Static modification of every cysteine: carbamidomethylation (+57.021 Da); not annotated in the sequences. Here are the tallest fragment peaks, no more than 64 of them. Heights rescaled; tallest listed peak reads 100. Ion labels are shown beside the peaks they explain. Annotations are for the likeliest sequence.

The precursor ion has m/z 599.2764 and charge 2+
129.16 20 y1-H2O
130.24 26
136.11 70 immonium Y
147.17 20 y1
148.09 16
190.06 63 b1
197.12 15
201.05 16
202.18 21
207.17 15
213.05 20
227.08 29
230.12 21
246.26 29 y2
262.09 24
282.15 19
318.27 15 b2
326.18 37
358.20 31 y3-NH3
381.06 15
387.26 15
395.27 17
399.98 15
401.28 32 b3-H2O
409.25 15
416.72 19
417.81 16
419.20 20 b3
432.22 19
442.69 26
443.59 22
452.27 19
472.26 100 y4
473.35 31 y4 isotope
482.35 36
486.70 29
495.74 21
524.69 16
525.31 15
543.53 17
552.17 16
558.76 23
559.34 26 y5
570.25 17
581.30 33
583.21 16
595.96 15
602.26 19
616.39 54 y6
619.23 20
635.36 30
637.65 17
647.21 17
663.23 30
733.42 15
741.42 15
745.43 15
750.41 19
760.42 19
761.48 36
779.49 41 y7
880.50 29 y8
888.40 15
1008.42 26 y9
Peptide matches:
  (+42.01)-M(+15.99)QTYGSPEVK	99%
Modifications: acetylation on the N-terminus and oxidation on M1
Molecular formula: C51H80N12O19S
Mass error: -0.1 ppm
Matched intensity: 38%
Source protein: Photosystem antenna protein-like (Tery_1667, Q114Y6)
Protein positions: 1-10
Protein's organism: Trichodesmium erythraeum
Neutral mass: 1196.538 Da

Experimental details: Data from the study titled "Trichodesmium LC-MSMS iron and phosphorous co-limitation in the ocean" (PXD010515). Organism(s): Trichodesmium erythraeum IMS101. The sample: strain: IMS101. The peptides come from proteins digested with trypsin. Spectra were acquired on Orbitrap Fusion. Fragments were measured at unit resolution, so match them within 0.5 m/z.